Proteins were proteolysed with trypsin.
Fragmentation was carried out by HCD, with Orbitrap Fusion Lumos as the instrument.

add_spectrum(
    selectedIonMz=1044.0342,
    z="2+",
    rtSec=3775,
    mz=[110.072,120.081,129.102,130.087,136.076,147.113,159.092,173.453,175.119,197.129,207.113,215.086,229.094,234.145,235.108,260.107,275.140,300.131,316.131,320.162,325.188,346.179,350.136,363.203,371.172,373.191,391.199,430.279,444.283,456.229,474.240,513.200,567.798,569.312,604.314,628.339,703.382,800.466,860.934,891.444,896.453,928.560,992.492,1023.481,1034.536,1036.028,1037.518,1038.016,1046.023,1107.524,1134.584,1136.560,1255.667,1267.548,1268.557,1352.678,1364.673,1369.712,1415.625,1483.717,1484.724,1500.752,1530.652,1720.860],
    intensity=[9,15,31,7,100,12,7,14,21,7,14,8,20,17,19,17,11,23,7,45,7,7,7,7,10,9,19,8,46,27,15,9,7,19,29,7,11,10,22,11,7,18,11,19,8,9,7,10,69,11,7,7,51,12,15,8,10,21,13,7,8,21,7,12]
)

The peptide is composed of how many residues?
20 residues in total.

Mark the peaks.
  175.119 y1
  260.107 b3
  346.179 internal MLT
  373.191 b4
  430.279 y4
  456.229 b5-H2O
  474.240 b5
  569.312 b6-H2O
  628.339 y12++
  800.466 y8
  928.560 y9
  1255.667 y12
  1352.678 y13-NH3
  1369.712 y13
  1483.717 y14-NH3
  1484.724 y14-NH3 isotope
  1500.752 y14

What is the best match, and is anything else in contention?
GAMLTIMNPDDKAGLEAALR (confidence 0.99)

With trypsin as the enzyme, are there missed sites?
Yes: after K12 (1 in all).

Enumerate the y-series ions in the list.
y1, y4, y8, y9, y12, y13 and y14.